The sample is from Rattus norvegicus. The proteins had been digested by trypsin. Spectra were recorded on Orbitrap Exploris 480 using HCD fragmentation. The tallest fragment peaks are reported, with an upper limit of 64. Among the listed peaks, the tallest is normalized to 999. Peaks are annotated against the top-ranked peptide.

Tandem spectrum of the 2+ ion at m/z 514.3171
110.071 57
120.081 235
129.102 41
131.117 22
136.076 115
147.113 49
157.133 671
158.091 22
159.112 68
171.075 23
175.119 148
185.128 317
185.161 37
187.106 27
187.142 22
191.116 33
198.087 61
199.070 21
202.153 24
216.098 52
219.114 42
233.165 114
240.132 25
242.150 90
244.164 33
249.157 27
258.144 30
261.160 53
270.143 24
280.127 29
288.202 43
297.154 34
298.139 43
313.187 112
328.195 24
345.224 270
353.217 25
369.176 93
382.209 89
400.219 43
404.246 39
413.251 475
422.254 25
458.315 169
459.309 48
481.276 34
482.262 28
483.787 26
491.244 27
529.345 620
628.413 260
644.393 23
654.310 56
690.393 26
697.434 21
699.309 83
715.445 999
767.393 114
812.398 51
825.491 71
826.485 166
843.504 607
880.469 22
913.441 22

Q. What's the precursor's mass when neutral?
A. 1026.620 Da [(m/z − 1.00728) × 2].

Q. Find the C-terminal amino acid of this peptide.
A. Arginine (R)

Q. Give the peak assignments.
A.
ion	m/z
y1	175.12
y2	288.20
y3	345.22
y5	529.35
y6	628.41
y7	715.45
y8	843.50
y8++	422.25
b2	185.13
b3	313.19
b4	400.22
y1-NH3	158.09
y3-NH3	328.20
y7-H2O	697.43
y8-H2O	825.49
y8-NH3	826.49
y8-H2O++	413.25
b4-H2O	382.21
b5-H2O	481.28
b5-NH3	482.26
a2	157.13
internal SV-CO	159.11
internal SV	187.11
internal QS-H2O	198.09
internal QS	216.10
internal SVA-H2O	240.13
internal LQ	242.15
internal SVA	258.14

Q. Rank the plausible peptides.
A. ALQSVALGLR
How sure: 99%
Runners-up: none

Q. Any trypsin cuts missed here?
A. Missed cleavages: none.